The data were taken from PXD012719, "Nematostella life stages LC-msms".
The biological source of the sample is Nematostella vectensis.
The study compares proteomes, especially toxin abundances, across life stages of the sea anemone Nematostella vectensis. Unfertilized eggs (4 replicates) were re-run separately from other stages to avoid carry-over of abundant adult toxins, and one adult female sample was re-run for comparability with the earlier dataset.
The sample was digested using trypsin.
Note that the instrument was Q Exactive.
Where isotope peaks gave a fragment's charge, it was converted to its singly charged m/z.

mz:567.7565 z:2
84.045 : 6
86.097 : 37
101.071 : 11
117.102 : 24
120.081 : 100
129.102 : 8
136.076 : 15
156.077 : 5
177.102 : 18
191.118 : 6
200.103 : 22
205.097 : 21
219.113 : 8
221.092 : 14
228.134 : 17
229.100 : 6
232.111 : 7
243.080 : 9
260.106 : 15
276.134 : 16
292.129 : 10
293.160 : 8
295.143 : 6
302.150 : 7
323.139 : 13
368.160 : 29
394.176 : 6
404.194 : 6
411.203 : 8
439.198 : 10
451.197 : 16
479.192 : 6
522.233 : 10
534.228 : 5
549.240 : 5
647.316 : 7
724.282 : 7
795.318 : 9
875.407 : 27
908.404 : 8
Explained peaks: 84.045 (Imm-Q-NH3) | 86.097 (Imm-L/I) | 101.071 (Imm-Q) | 136.076 (Imm-Y) | 156.077 (y1) | 232.111 (a2) | 260.106 (b2) | 534.228 (y4) | 647.316 (y5) | 875.407 (y7)
Rank 1: VC(+57.02)PMLYQSH
Reliability: 0.75
Lower-ranked matches: another sequence or form, 0.25